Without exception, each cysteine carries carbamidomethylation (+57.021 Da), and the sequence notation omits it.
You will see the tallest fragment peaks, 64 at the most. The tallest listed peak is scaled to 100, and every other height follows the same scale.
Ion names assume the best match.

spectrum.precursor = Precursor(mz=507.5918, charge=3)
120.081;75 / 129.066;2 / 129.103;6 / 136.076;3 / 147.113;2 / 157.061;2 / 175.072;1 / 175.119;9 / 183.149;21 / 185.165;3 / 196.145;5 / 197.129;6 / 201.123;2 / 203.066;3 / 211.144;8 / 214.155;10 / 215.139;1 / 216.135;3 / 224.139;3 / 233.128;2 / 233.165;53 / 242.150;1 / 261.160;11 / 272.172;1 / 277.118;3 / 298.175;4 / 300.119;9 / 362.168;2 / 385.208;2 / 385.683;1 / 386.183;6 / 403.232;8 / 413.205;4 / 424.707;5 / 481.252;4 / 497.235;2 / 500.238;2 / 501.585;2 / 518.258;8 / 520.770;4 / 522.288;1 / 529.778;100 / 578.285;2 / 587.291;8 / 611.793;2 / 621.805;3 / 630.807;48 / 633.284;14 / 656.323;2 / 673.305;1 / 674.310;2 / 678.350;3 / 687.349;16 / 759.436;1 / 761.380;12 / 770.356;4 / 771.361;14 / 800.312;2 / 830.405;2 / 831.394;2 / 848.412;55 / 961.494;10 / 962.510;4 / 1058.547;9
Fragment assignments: 175.119 is y1 | 403.232 is y3 | 518.258 is y4 | 633.284 is y5 | 761.380 is y6 | 848.412 is y7 | 424.707 is y7 2+ | 961.494 is y8 | 481.252 is y8 2+ | 1058.547 is y9 | 529.778 is y9 2+ | 587.291 is y10 2+ | 630.807 is y11 2+ | 687.349 is y12 2+ | 261.160 is b2 | 830.405 is y7-H2O | 520.770 is y9-H2O 2+ | 578.285 is y10-H2O 2+ | 621.805 is y11-H2O 2+ | 678.350 is y12-H2O 2+ | 233.165 is a2 | 501.585 is precursor-H2O 3+ | 175.072 is internal SD-CO | 183.149 is internal PI-CO | 201.123 is internal LS | 203.066 is internal SD | 211.144 is internal PI | 216.135 is internal SK | 298.175 is internal PIS | 300.119 is internal SDP | 413.205 is internal LSDP | 656.323 is internal PISKDD | 120.081 is F immonium
Leading candidate: FLSDPISKDDVER
Confidence in the match: near certain
Other possibilities: n/a
Modified residues: none
Formula: C66H105N17O24
Mass error: +1.1 ppm
Bond coverage: 11 of 12
Protein match: TraB domain-containing protein (TRABD, Q9H4I3)
Precursor neutral mass: 1519.754 Da

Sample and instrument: The sample originates from Homo sapiens. MS2 fragmentation method: HCD.